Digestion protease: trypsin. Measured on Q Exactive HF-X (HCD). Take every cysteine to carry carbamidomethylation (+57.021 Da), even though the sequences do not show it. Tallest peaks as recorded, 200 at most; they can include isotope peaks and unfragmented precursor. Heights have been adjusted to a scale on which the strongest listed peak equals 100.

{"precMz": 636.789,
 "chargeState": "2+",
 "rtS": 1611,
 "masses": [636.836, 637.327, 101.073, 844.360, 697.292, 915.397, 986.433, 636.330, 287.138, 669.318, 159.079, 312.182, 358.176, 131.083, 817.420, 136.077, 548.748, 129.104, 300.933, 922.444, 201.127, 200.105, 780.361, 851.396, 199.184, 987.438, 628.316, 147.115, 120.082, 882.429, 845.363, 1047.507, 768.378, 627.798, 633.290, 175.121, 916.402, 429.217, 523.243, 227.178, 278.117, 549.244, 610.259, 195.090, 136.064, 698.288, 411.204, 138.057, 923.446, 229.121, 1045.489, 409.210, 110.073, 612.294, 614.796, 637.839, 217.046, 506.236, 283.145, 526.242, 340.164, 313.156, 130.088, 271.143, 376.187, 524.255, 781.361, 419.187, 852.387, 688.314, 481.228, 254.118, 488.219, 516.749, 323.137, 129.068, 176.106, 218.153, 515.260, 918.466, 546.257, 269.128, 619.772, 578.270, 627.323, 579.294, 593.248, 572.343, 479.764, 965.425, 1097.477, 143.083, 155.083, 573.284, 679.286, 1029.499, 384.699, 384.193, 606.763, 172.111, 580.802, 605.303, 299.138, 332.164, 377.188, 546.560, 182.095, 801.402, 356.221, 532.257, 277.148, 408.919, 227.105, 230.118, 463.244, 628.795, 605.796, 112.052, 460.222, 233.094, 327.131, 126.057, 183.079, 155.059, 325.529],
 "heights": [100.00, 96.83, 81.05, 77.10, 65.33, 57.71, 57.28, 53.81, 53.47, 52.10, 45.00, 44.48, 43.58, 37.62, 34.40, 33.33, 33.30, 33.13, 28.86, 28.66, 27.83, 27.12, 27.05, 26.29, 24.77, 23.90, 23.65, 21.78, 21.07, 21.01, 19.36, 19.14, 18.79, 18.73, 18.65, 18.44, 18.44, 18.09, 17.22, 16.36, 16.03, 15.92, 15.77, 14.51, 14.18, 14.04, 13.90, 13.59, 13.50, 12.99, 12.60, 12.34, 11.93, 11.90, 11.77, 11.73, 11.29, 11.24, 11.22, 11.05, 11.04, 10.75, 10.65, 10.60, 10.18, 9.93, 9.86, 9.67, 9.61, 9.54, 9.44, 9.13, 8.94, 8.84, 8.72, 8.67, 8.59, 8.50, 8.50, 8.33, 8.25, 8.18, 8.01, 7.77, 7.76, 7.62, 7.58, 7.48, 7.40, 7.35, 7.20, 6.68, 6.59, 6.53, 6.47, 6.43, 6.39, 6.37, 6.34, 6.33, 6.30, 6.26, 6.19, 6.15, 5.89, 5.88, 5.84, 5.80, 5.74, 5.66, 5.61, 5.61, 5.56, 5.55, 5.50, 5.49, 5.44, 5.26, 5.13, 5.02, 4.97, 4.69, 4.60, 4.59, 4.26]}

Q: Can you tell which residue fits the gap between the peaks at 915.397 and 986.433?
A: A gap of 71.036 fits alanine (A), residue mass 71.037.

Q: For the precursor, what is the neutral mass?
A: 1271.563 Da, where the mass equals 2 times (m/z − 1.00728).

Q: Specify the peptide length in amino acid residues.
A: The peptide has 12 residues.

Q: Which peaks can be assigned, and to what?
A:
Imm-Q	101.073
Imm-F	120.082
y1-H2O	129.104
y1-NH3	130.088
a2	131.083
y1	147.115
b2	159.079
b3-H2O	269.128
AQA internal	271.143
b3	287.138
b4-H2O	340.164
b4	358.176
y3	376.187
AAFS internal	377.188
b5-H2O	411.204
b5	429.217
y5-CH4SO	546.257
y10-H2O++	548.748
y5	610.259
y6-CH4SO	633.290
y6-H2O	679.286
y6	697.292
y7-CH4SO	780.361
y7-CH4SO iso1	781.361
y7	844.360
y7 iso1	845.363
y8-CH4SO	851.396
y8	915.397
y8 iso1	916.402
y9-CH4SO	922.444
y9-CH4SO iso1	923.446
y9	986.433
y9 iso1	987.438
y10-NH3	1097.477

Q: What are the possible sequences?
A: {"SAQAAFSSM[Oxidation]NDK": 0.99}
Likely also present: IIETPVHGDHR (2+, m/z 637.34): y1 175.121, b2 227.178, y2 312.182, b3 356.221, y7 817.420, y8 918.466, y9 1047.507